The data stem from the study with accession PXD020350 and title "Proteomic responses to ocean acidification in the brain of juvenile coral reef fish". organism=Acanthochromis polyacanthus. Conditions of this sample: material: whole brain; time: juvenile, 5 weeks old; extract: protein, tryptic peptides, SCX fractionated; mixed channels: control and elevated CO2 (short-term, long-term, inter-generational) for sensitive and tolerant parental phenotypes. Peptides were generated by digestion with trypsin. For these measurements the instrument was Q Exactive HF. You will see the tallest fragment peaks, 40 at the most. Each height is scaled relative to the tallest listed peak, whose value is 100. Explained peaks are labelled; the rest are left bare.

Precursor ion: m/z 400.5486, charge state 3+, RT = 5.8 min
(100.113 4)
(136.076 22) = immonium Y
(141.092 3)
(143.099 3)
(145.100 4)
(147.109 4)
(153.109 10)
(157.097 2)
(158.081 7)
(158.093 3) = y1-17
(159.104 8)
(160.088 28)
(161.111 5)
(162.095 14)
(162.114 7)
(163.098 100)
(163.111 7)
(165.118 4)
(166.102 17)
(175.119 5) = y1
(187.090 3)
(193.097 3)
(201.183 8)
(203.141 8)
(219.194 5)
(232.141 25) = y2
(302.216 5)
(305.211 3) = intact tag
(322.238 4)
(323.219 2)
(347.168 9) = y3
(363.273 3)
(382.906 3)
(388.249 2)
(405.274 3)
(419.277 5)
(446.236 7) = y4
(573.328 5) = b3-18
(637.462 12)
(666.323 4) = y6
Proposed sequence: [+304.2054]-TQGYVDGR, probability 99%
PTMs: an iTRAQ 8-plex tag on the N-terminus
Theoretical neutral mass: 1198.6249 Da
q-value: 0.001
From protein: Succinate-semialdehyde dehydrogenase (A0A3Q1EYE5)
Taxon: Acanthochromis polyacanthus
Measured neutral mass: 1198.624 Da
Order not fixed by the main ion series: T1-Q2, G3-Y4